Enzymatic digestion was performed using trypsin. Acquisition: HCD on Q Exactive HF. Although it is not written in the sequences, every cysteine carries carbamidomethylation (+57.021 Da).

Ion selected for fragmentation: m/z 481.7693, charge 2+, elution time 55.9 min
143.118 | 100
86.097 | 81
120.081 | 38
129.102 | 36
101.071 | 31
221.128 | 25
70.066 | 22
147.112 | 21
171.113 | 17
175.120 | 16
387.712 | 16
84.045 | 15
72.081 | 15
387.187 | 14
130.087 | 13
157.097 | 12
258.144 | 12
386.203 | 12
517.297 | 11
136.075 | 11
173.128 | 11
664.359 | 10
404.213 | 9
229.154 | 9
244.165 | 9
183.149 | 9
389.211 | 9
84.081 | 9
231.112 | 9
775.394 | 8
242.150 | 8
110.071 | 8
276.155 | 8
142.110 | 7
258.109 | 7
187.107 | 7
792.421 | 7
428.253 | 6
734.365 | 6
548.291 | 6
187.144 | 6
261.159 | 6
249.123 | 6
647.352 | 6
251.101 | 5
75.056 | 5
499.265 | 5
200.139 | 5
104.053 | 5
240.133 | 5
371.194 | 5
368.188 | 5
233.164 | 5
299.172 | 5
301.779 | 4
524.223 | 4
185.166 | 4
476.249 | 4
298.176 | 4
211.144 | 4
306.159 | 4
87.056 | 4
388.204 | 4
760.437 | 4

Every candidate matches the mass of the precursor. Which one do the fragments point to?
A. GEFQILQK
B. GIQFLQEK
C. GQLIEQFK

The peptide is GIQFLQEK (B). Matched b and y fragment ions: 1 for A, 8 for B and 3 for C.

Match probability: 0.99
Peak labels:
* 84.045 = immonium E-H2O
* 84.081 = immonium K-NH3
* 86.097 = immonium L/I
* 101.071 = immonium Q
* 120.081 = immonium F
* 129.102 = y1-H2O+
* 130.087 = y1-NH3+
* 143.118 = a2+
* 147.112 = y1+
* 171.113 = b2+
* 233.164 = internal-FL-CO
* 242.150 = internal-IQ
* 258.109 = internal-QE
* 258.144 = y2-H2O+
* 261.159 = internal-FL
* 276.155 = y2+
* 299.172 = b3+
* 371.194 = internal-LQE
* 386.203 = y3-H2O+
* 387.187 = y3-NH3+
* 387.712 = y6-H2O++
* 388.204 = y6-NH3++
* 404.213 = y3+
* 517.297 = y4+
* 664.359 = y5+
* 775.394 = y6-NH3+
* 792.421 = y6+